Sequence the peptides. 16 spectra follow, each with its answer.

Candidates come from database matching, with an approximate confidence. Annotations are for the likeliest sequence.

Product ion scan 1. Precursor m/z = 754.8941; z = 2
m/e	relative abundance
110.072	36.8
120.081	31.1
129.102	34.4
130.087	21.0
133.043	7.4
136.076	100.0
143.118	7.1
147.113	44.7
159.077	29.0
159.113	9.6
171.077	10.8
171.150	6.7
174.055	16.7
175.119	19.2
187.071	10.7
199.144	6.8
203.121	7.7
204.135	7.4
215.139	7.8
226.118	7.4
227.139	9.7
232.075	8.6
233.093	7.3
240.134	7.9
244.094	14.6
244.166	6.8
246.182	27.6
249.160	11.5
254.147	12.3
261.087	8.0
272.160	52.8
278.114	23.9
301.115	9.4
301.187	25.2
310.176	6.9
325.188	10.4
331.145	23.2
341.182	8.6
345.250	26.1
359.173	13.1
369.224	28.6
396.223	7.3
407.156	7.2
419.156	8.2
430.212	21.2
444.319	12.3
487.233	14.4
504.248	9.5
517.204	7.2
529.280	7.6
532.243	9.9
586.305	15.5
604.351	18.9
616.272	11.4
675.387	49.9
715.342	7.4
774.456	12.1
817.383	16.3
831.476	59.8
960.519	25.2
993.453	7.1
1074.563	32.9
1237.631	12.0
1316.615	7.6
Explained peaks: y1+ 147.113 | y2+ 246.182 | y3+ 345.250 | y4+ 444.319 | y5+ 604.351 | y6+ 675.387 | y7+ 774.456 | y8+ 831.476 | y9+ 960.519 | y10+ 1074.563 | y11+ 1237.631 | b2+ 159.077 | b3+ 272.160 | y1-H2O+ 129.102 | y1-NH3+ 130.087 | b3-H2O+ 254.147 | b5-NH3+ 532.243 | a3+ 244.166 | int(VV-CO) 171.150 | int(EG) 187.071 | int(VV) 199.144 | int(AC(cam)) 232.075 | int(NE) 244.094 | int(YN) 278.114 | int(NEG) 301.115 | int(VAC(cam)) 331.145 | int(C(cam)VV) 359.173 | int(YNE) 407.156 | int(VAC(cam)V) 430.212 | imm. C(cam) 133.043 | imm. Y 136.076
Top hit: TGIYNEGVAC(cam)VVVK, probability 0.99
Modifications: carbamidomethylation on C10

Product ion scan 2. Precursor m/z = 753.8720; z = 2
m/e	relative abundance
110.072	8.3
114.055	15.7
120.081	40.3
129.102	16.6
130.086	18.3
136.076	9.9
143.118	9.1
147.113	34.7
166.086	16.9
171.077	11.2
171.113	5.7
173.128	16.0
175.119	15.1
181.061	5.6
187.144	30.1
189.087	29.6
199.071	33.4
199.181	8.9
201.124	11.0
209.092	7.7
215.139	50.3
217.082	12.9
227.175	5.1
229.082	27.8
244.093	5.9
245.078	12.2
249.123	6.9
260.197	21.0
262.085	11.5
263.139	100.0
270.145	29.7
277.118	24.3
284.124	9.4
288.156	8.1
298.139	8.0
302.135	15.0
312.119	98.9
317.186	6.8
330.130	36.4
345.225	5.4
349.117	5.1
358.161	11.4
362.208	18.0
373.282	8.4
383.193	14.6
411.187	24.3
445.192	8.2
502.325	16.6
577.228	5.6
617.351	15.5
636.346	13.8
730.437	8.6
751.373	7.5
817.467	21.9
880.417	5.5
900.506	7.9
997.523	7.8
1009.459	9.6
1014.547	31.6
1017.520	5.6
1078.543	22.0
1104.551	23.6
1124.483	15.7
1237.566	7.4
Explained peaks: y1+ 147.113 | y2+ 260.197 | y3+ 373.282 | y4+ 502.325 | y5+ 617.351 | y6+ 730.437 | y7+ 817.467 | y9+ 1078.543 | b1+ 114.055 | b2+ 229.082 | b3+ 330.130 | y1-H2O+ 129.102 | y1-NH3+ 130.086 | y8-CH4SO+ 900.506 | y9-CH4SO+ 1014.547 | b3-H2O+ 312.119 | b4-H2O+ 411.187 | a3+ 302.135 | int(NM(ox)S) 349.117 | int(LDE) 358.161 | int(SLDE) 445.192
Top hit: (ac)-ADTVNM(ox)SLDEIIK, probability 0.99
Modifications: acetylation on the N-terminus and oxidation on M6

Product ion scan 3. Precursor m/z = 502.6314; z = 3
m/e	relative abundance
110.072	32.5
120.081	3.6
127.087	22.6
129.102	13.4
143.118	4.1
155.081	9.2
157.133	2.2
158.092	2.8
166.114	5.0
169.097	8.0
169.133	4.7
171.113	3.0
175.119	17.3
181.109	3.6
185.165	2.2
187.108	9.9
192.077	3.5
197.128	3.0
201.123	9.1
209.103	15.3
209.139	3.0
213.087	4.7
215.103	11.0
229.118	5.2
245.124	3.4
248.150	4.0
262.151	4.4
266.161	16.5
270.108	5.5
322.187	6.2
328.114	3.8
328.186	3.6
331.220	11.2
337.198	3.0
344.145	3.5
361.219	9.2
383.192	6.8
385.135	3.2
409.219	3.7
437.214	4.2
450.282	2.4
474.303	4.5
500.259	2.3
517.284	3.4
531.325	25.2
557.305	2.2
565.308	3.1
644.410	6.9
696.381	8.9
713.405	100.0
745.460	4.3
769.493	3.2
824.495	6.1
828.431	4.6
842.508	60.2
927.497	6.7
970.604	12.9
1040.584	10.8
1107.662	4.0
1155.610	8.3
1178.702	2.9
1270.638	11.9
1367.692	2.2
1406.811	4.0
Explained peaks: y1+ 175.119 | y2+ 262.151 | y3+ 361.219 | y4+ 474.303 | y5+ 531.325 | y6+ 644.410 | y7+ 745.460 | y8+ 842.508 | y9+ 970.604 | y10+ 1107.662 | y11+ 1178.702 | y13+ 1406.811 | b2+ 215.103 | b3+ 328.186 | y1-NH3+ 158.092 | y2-NH3+ 245.124 | y8-H2O+ 824.495 | a2+ 187.108 | int(LG-CO) 143.118 | int(LG) 171.113 | int(AH-CO) 181.109 | int(DL-CO) 201.123 | int(AH) 209.103 | int(DL) 229.118 | int(HK) 266.161 | int(LAH) 322.187 | int(AHK) 337.198 | int(DLAH) 437.214 | int(LAHK) 450.282 | imm. H 110.072
Top hit: VDLAHKPTLGLVSR, probability 0.99
Modifications: none

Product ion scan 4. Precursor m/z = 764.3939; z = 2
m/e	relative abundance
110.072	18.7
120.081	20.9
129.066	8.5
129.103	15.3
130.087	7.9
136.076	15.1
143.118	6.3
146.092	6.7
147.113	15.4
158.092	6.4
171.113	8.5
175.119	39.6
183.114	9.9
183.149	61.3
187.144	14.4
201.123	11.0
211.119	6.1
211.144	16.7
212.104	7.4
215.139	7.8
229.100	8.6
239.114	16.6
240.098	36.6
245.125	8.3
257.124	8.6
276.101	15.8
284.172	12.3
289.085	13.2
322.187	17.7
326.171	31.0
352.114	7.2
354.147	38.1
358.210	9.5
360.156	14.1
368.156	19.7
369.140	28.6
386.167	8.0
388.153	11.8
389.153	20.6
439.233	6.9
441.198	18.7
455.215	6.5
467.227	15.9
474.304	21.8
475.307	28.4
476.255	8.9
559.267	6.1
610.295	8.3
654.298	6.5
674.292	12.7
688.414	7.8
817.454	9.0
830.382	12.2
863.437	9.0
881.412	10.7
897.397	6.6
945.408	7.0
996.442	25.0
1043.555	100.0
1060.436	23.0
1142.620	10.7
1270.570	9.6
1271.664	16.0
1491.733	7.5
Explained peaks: y1+ 175.119 | y2+ 322.187 | y6+ 688.414 | y7+ 817.454 | y9+ 1043.555 | y10+ 1142.620 | y11+ 1271.664 | b2+ 257.124 | b3+ 386.167 | y1-NH3+ 158.092 | b2-H2O+ 239.114 | b2-NH3+ 240.098 | b3-H2O+ 368.156 | b3-NH3+ 369.140 | b4-H2O+ 467.227 | int(EVP) 326.171 | int(EVPE) 455.215 | imm. F 120.081
Top hit: QQEVPEEVIGPFR, probability 0.99
Modifications: none

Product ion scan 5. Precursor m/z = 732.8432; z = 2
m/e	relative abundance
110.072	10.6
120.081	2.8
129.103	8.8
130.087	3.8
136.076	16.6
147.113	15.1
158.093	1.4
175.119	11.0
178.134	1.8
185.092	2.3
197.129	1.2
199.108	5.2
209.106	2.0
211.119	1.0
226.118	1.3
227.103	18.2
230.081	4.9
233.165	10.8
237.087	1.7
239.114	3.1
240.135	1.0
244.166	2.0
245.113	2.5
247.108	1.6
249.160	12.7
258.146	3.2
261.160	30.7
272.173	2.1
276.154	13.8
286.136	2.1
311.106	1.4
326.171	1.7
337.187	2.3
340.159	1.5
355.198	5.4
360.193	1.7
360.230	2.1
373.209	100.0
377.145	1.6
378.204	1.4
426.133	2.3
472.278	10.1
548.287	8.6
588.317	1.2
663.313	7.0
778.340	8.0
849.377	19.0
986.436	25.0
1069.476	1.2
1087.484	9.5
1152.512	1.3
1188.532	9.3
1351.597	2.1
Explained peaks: y1+ 175.119 | y4+ 548.287 | y5+ 663.313 | y6+ 778.340 | y7+ 849.377 | y8+ 986.436 | y9+ 1087.484 | y10+ 1188.532 | y11+ 1351.597 | b3+ 378.204 | y1-NH3+ 158.093 | y9-H2O+ 1069.476 | b3-H2O+ 360.193 | a2+ 249.160 | int(TTH) 340.159 | imm. H 110.072 | imm. Y 136.076
Top hit: LYTTHADDMLER, probability 0.99
Modifications: none

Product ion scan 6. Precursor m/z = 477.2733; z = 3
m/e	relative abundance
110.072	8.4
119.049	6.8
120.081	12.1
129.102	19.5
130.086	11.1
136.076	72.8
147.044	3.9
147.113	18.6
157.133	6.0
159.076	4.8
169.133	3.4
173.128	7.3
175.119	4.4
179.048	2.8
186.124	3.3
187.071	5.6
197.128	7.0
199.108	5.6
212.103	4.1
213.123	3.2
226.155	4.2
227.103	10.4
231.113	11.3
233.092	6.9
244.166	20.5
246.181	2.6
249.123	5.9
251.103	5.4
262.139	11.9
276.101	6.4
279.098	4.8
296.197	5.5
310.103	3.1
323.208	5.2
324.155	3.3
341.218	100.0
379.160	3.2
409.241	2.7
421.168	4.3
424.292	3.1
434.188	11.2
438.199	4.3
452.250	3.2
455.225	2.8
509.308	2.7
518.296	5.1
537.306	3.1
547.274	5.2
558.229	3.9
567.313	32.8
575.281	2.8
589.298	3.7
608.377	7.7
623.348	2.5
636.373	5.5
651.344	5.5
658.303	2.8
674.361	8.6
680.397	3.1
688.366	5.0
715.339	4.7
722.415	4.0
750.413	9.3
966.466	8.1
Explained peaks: y1+ 147.113 | y2+ 244.166 | y3+ 341.218 | y5+ 567.313 | y6+ 680.397 | b2+ 212.103 | b4+ 455.225 | b6+ 651.344 | b7+ 750.413 | y1-H2O+ 129.102 | y1-NH3+ 130.086 | y2-H2O+ 226.155 | y3-H2O+ 323.208 | y4-H2O+ 452.250 | b3-NH3+ 310.103 | b4-NH3+ 438.199 | a6+ 623.348 | a7+ 722.415 | int(PVV) 296.197 | int(PEP) 324.155 | int(KPVV) 424.292 | int(PDKPV) 537.306 | int(PDKPVV) 636.373
Top hit: NPDKPVVIPEPPK, probability 0.99
Modifications: none

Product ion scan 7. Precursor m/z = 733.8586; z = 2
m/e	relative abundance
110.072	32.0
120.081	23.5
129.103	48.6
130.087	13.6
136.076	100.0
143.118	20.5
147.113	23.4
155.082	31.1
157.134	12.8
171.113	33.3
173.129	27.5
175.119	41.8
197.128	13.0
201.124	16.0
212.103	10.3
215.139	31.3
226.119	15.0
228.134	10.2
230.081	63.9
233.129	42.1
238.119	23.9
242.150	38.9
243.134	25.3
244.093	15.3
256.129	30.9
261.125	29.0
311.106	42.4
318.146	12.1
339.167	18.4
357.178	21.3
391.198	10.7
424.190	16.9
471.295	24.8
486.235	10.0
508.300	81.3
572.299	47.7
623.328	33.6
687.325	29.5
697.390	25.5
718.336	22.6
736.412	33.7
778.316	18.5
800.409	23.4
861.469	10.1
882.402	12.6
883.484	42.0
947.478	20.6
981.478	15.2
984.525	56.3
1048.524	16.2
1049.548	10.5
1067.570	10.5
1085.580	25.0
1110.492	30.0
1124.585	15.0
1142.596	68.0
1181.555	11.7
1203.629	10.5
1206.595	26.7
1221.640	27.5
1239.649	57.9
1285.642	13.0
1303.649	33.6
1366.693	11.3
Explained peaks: y1+ 175.119 | y4+ 572.299 | y5+ 687.325 | y6+ 800.409 | y7+ 947.478 | y8+ 1048.524 | y10+ 1206.595 | y11+ 1303.649 | b2+ 261.125 | b3+ 318.146 | y4-CH4SO+ 508.300 | y5-CH4SO+ 623.328 | y6-CH4SO+ 736.412 | y7-CH4SO+ 883.484 | y8-CH4SO+ 984.525 | y9-CH4SO+ 1085.580 | y10-CH4SO+ 1142.596 | y11-CH4SO+ 1239.649 | y11-H2O+ 1285.642 | a2+ 233.129 | int(PGT-H2O) 238.119 | int(PGT) 256.129 | int(PGTT) 357.178 | imm. H 110.072 | imm. F 120.081 | imm. Y 136.076
Top hit: YPGTTFIDHLM(ox)R, probability 0.99
Modifications: oxidation on M11

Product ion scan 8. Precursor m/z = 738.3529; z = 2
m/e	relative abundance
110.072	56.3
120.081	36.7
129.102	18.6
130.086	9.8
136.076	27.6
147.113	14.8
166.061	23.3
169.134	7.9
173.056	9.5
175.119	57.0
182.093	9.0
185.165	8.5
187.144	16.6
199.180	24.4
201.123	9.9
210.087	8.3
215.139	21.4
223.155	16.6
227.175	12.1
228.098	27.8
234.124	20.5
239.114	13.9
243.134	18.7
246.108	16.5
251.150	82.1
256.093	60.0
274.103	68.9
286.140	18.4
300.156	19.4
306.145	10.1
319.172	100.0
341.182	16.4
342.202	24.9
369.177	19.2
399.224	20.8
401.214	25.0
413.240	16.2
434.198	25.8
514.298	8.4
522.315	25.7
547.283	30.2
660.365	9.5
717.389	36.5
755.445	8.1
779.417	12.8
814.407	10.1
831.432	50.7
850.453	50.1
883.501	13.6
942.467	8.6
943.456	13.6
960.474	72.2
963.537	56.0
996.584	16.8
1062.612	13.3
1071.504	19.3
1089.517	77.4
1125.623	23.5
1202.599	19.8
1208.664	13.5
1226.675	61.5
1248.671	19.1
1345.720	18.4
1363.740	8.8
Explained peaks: y1+ 175.119 | y3+ 319.172 | y4+ 434.198 | y5+ 547.283 | y6+ 660.365 | y7+ 717.389 | y8+ 831.432 | y9+ 960.474 | y10+ 1089.517 | y11+ 1202.599 | b2+ 173.056 | b3+ 274.103 | y8-NH3+ 814.407 | y9-H2O+ 942.467 | y9-NH3+ 943.456 | y10-H2O+ 1071.504 | b3-H2O+ 256.093 | b4-H2O+ 369.177 | a3+ 246.108 | int(TL-CO) 187.144 | int(LL-CO) 199.180 | int(TL) 215.139 | int(LL) 227.175 | int(LE) 243.134 | int(LDG) 286.140 | int(LLD) 342.202 | int(GLLD) 399.224
Top hit: DGTLEENGLLDGSR, probability 0.99
Modifications: none

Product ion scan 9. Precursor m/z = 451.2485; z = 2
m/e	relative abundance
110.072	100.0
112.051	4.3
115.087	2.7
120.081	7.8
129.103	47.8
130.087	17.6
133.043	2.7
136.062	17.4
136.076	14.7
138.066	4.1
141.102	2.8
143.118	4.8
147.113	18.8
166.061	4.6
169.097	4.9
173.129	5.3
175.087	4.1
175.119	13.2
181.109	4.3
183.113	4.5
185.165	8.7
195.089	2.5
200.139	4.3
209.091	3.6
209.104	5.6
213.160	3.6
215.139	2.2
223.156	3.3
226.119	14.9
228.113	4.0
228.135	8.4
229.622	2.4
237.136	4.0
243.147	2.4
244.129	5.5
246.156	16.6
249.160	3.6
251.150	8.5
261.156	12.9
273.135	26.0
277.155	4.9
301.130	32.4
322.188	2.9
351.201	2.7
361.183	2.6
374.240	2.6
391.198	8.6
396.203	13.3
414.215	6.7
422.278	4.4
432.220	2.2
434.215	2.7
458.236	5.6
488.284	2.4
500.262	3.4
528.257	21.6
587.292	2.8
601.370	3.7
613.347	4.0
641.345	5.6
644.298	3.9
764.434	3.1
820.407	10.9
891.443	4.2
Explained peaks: y1+ 147.113 | y2+ 261.156 | y3+ 374.240 | y4+ 488.284 | y5+ 601.370 | y6+ 764.434 | b2+ 301.130 | b3+ 414.215 | b4+ 528.257 | b5+ 641.345 | y1-H2O+ 129.103 | y1-NH3+ 130.087 | y2-H2O+ 243.147 | y2-NH3+ 244.129 | b3-H2O+ 396.203 | a2+ 273.135 | a4+ 500.262 | a5+ 613.347 | int(LN-CO) 200.139 | int(LN) 228.135 | int(YL-CO) 249.160 | int(YL) 277.155 | int(YLN) 391.198 | imm. H 110.072 | imm. Y 136.076
Top hit: HYLNINK, probability 0.99
Modifications: none

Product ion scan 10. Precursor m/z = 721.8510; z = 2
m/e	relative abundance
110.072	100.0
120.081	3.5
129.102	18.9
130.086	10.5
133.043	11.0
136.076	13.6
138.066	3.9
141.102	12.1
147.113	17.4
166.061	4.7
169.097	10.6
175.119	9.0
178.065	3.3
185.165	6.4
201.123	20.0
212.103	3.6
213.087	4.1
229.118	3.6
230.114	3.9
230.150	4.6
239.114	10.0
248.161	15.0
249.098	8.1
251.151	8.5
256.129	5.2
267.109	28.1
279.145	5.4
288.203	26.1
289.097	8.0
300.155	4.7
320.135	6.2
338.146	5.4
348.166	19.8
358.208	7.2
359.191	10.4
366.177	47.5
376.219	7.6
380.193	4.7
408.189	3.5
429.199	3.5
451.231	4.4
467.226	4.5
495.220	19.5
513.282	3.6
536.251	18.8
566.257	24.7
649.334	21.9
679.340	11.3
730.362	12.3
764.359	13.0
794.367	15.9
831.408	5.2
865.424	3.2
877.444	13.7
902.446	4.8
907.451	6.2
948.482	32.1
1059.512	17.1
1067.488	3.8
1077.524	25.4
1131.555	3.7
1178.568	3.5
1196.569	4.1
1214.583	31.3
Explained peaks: y1+ 147.113 | y2+ 248.161 | y3+ 376.219 | y4+ 536.251 | y5+ 649.334 | y6+ 764.359 | y7+ 877.444 | y8+ 948.482 | y9+ 1077.524 | y10+ 1214.583 | b2+ 229.118 | b3+ 366.177 | b4+ 495.220 | b5+ 566.257 | b6+ 679.340 | b7+ 794.367 | b8+ 907.451 | b9+ 1067.488 | y1-H2O+ 129.102 | y1-NH3+ 130.086 | y2-H2O+ 230.150 | y3-H2O+ 358.208 | y3-NH3+ 359.191 | y9-H2O+ 1059.512 | y10-H2O+ 1196.569 | b3-H2O+ 348.166 | a2+ 201.123 | a4+ 467.226 | int(QT-H2O) 212.103 | int(QT) 230.114 | int(HE-CO) 239.114 | int(HE-H2O) 249.098 | int(IH) 251.151 | int(HE) 267.109 | int(C(cam)Q) 289.097 | int(ALD) 300.155 | int(HEA-H2O) 320.135 | int(HEA) 338.146 | int(IHE) 380.193 | int(EALD) 429.199 | int(IHEA) 451.231 | imm. H 110.072 | imm. C(cam) 133.043
Top hit: DIHEALDLC(cam)QTK, probability 0.99
Modifications: carbamidomethylation on C9

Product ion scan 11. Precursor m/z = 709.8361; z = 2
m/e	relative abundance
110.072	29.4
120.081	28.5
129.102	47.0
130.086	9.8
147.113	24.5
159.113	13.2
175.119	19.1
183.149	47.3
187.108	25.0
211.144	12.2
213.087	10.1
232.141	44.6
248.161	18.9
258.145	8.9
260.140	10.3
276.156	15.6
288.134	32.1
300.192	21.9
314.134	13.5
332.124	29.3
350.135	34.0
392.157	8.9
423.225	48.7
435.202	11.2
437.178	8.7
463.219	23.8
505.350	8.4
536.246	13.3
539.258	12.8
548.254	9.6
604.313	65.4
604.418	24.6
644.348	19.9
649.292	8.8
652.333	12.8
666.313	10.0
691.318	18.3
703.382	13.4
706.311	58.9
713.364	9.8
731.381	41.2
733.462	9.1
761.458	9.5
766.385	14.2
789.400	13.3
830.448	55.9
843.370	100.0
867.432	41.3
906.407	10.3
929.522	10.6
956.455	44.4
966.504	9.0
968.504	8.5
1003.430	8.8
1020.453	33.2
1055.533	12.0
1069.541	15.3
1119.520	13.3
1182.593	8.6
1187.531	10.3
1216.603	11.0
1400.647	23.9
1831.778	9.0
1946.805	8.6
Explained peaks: y1+ 175.119 | y2+ 232.141 | y6+ 649.292 | y7+ 706.311 | y8+ 843.370 | y9+ 956.455 | y10+ 1069.541 | y11+ 1216.603 | b3+ 350.135 | b4+ 463.219 | b6+ 713.364 | b11+ 1187.531 | b3-H2O+ 332.124 | imm. H 110.072 | imm. F 120.081
Top hit: DSFLLHGQSSDGR, probability 0.99
Modifications: none

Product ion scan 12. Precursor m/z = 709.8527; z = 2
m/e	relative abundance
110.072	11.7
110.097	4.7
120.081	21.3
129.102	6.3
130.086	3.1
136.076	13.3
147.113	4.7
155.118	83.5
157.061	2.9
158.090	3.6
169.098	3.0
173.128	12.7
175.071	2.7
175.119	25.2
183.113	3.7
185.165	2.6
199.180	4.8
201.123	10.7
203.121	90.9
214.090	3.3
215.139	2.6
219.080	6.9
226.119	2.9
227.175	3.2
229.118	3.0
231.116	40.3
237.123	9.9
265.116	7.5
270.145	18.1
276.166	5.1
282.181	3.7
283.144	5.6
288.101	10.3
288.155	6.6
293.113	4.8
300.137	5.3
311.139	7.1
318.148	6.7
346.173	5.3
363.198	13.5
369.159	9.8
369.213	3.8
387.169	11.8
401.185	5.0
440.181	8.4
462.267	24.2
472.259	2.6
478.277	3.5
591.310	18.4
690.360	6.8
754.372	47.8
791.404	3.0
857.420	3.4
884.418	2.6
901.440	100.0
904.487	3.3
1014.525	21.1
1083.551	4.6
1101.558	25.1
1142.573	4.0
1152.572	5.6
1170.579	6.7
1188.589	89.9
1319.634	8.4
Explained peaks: y1+ 175.119 | y2+ 276.166 | y3+ 363.198 | y4+ 462.267 | y5+ 591.310 | y6+ 754.372 | y7+ 901.440 | y8+ 1014.525 | y9+ 1101.558 | y10+ 1188.589 | y11+ 1319.634 | b2+ 231.116 | b3+ 318.148 | y1-NH3+ 158.090 | y3-NH3+ 346.173 | y7-NH3+ 884.418 | y9-H2O+ 1083.551 | y10-H2O+ 1170.579 | b3-H2O+ 300.137 | b4-H2O+ 387.169 | a2+ 203.121 | int(SS-H2O) 157.061 | int(SI-CO) 173.128 | int(SS) 175.071 | int(SI-H2O) 183.113 | int(SI) 201.123 | int(MS) 219.080 | int(EV) 229.118 | int(YE-CO) 265.116 | int(SSI-H2O) 270.145 | int(FY-CO) 283.144 | int(SSI) 288.155 | int(YE) 293.113 | int(FY) 311.139 | int(FYE) 440.181 | imm. F 120.081 | imm. Y 136.076
Top hit: VMSSIFYEVSTR, probability 0.99
Modifications: none

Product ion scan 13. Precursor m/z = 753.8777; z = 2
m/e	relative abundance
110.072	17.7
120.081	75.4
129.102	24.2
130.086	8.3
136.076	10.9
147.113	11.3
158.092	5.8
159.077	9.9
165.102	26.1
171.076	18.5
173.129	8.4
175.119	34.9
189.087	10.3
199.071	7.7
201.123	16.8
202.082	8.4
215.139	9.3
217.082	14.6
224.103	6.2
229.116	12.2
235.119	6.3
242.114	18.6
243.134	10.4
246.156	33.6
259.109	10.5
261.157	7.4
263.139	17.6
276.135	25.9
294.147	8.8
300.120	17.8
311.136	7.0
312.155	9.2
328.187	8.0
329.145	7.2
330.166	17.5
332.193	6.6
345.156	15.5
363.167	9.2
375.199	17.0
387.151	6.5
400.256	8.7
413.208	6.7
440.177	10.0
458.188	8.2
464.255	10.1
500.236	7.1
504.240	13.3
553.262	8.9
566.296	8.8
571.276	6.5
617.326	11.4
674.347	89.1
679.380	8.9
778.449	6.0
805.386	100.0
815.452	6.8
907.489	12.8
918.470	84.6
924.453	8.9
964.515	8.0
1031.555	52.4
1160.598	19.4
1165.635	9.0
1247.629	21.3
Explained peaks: y1+ 175.119 | y2+ 246.156 | y3+ 375.199 | y4+ 504.240 | y5+ 617.326 | y6+ 674.347 | y7+ 805.386 | y8+ 918.470 | y9+ 1031.555 | y10+ 1160.598 | y11+ 1247.629 | b2+ 159.077 | y1-NH3+ 158.092 | b3-H2O+ 242.114 | b4-H2O+ 329.145 | b5-H2O+ 458.188 | b6-H2O+ 571.276 | int(ST-H2O) 171.076 | int(ST) 189.087 | int(SE-H2O) 199.071 | int(EL-CO) 215.139 | int(SE) 217.082 | int(EL) 243.134 | int(SEL-H2O) 312.155 | int(SEL) 330.166
Top hit: ASTSELLMGLEEAR, probability 0.99
Modifications: none

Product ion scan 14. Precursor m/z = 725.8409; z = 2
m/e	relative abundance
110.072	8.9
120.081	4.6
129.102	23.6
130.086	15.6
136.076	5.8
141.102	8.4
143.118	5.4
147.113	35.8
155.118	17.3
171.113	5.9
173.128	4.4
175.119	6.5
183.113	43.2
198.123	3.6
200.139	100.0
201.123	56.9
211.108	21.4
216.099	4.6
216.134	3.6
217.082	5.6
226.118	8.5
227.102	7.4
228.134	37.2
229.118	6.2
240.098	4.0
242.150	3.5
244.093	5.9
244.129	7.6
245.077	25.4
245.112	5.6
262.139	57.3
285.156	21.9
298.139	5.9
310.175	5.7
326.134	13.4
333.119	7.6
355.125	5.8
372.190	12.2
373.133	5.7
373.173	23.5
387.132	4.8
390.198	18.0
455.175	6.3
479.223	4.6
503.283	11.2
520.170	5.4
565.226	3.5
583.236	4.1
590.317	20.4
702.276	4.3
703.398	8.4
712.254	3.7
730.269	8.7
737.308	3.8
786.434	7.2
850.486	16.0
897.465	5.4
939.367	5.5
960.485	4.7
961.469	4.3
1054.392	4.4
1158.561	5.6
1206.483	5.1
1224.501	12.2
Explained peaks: y1+ 147.113 | y2+ 262.139 | y3+ 390.198 | y5+ 590.317 | y6+ 703.398 | b2+ 229.118 | y1-H2O+ 129.102 | y1-NH3+ 130.086 | y2-H2O+ 244.129 | y2-NH3+ 245.112 | y3-H2O+ 372.190 | y3-NH3+ 373.173 | y7-CH4SO+ 786.434 | y8-H2O+ 960.485 | y8-NH3+ 961.469 | y10-CH4SO+ 1158.561 | b2-H2O+ 211.108 | b3-H2O+ 326.134 | b4-H2O+ 455.175 | b5-H2O+ 583.236 | b6-H2O+ 730.269 | a2+ 201.123 | int(DEQ-H2O) 355.125 | int(DEQ) 373.133 | int(DEQM(ox)) 520.170
Top hit: EVDEQM(ox)LTVQDK, probability 0.99
Modifications: oxidation on M6

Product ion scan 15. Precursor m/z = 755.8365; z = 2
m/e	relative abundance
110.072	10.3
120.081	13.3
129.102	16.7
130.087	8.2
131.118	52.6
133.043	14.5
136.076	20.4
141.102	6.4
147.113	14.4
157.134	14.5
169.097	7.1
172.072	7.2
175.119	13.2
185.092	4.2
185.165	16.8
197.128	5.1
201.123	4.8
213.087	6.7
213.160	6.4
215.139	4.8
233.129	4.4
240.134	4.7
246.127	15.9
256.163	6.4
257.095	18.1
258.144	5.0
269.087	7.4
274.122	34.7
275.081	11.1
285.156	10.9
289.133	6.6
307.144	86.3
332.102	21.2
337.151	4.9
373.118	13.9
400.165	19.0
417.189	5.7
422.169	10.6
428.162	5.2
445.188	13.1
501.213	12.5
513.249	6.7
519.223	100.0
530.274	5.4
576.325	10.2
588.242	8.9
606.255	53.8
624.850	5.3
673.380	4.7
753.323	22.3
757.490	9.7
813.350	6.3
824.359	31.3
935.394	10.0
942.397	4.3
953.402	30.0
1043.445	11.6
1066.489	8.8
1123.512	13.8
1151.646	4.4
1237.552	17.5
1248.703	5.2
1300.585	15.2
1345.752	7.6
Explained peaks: y1+ 147.113 | y2+ 307.144 | y3+ 422.169 | y4+ 519.223 | y5+ 606.255 | y6+ 753.323 | y7+ 824.359 | y8+ 953.402 | y9+ 1066.489 | y10+ 1123.512 | y11+ 1237.552 | b2+ 274.122 | b4+ 445.188 | y1-H2O+ 129.102 | y1-NH3+ 130.087 | y2-H2O+ 289.133 | y4-H2O+ 501.213 | y5-H2O+ 588.242 | y8-H2O+ 935.394 | b4-NH3+ 428.162 | a2+ 246.127 | a4+ 417.189 | int(NG) 172.072 | int(SP) 185.092 | int(PD) 213.087 | int(C(cam)N) 275.081 | int(NGL) 285.156 | int(C(cam)NG) 332.102 | int(PDC(cam)) 373.118 | imm. F 120.081 | imm. C(cam) 133.043
Top hit: LC(cam)NGLEAFSPDC(cam)K, probability 0.99
Modifications: carbamidomethylation on C2 and carbamidomethylation on C12

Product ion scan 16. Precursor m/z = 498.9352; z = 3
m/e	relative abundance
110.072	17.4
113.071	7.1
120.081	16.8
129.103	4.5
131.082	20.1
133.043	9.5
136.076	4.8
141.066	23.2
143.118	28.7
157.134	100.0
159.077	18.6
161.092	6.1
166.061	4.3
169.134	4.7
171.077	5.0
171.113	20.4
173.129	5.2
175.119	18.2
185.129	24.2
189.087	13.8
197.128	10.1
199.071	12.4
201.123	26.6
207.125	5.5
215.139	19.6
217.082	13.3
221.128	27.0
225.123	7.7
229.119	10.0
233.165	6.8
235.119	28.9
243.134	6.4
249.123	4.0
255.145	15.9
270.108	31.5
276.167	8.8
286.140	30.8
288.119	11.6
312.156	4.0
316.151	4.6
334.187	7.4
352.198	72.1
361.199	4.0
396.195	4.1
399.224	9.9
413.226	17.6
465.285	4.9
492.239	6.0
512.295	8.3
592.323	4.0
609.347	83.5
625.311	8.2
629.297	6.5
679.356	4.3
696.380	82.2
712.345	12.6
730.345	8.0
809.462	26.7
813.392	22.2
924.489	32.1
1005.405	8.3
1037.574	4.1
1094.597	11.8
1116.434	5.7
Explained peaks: y1+ 175.119 | y2+ 276.167 | y3+ 413.226 | y4+ 512.295 | y5+ 609.347 | y6+ 696.380 | y7+ 809.462 | y8+ 924.489 | y9+ 1037.574 | y10+ 1094.597 | b2+ 159.077 | b3+ 288.119 | y3-NH3+ 396.195 | y5-NH3+ 592.323 | y6-NH3+ 679.356 | b2-H2O+ 141.066 | b3-H2O+ 270.108 | a2+ 131.082 | int(GLD) 286.140 | int(DIS) 316.151 | int(PVH) 334.187 | int(LGLD) 399.224 | imm. H 110.072
Top hit: ASELGLDISPVHTR, probability 0.99
Modifications: none

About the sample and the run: The study covers Spodoptera frugiperda and Trichoplusia ni. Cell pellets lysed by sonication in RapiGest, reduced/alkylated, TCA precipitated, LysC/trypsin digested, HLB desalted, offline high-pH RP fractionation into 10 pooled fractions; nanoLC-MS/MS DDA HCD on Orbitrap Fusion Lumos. Digested with trypsin. The peak lists were processed by MaxQuant, which moves fragments of known charge to their 1+ m/z.